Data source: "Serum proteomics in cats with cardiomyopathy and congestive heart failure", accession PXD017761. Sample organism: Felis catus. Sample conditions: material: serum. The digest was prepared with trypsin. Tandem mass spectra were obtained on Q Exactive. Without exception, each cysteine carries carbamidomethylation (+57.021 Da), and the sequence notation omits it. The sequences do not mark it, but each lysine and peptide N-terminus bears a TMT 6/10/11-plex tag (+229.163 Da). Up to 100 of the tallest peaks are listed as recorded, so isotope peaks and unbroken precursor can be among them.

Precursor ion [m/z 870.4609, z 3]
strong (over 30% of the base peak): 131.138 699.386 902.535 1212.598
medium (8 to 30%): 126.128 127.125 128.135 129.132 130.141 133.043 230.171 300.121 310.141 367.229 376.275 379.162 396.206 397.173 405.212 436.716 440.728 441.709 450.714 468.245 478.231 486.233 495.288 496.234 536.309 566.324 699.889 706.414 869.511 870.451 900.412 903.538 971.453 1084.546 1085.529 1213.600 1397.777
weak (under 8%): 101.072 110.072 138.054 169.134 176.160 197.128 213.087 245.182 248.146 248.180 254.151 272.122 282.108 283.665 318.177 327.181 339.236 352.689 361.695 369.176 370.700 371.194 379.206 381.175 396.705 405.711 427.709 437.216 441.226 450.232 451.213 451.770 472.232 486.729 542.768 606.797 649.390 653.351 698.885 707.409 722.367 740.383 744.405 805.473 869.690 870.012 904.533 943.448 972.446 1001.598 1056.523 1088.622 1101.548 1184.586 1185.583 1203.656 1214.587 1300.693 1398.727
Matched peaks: 101.072 (imm. Q), 110.072 (imm. H), 126.128 (tag reporter), 127.125 (tag reporter), 128.135 (tag reporter), 129.132 (tag reporter), 130.141 (tag reporter), 131.138 (tag reporter), 133.043 (imm. C(cam)), 169.134 (internal-VP-CO), 197.128 (internal-VP), 213.087 (internal-PD), 230.171 (cleaved tag), 248.146 (b2(2+)), 254.151 (internal-PVG), 282.108 (internal-PDS-H2O), 283.665 (b3(2+)), 300.121 (internal-PDS), 310.141 (internal-PPD), 318.177 (b4-H2O(2+)), 327.181 (b4(2+)), 339.236 (a1), 361.695 (b5-H2O(2+)), 367.229 (b1), 370.700 (b5(2+)), 376.275 (y1), 397.173 (internal-PPDS), 441.709 (b6-H2O(2+)), 450.714 (b6(2+)), 451.213 (b6(2+) 13C), 451.770 (y6(2+)), 486.233 (b7(2+)), 495.288 (b2), 536.309 (y2), 542.768 (b8(2+)), 566.324 (b3), 606.797 (b9(2+)), 649.390 (y3), 653.351 (b4), 699.386 (y11(2+)), 699.889 (y11(2+) 13C), 706.414 (y4), 722.367 (b5-H2O), 740.383 (b5), 805.473 (y5), 870.451 (precursor(3+)), 900.412 (b6), 902.535 (y6), 903.538 (y6 13C), 904.533 (y6 13C2), 971.453 (b7), 1001.598 (y7), 1084.546 (b8), 1088.622 (y8), 1203.656 (y9), 1212.598 (b9), 1213.600 (b9 13C), 1300.693 (y10), 1397.777 (y11)
Best hit: HQASSCALQPPDSVPVGLCK
Confidence: 99%
Elemental formula: C106[13C]8H187N29[15N]2O34S2; Precursor error: +3.9 ppm; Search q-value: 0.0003; Protein match: Cystatin fetuin-B-type domain-containing protein (FETUB, A0ABI7ZI23); Protein's organism: Felis catus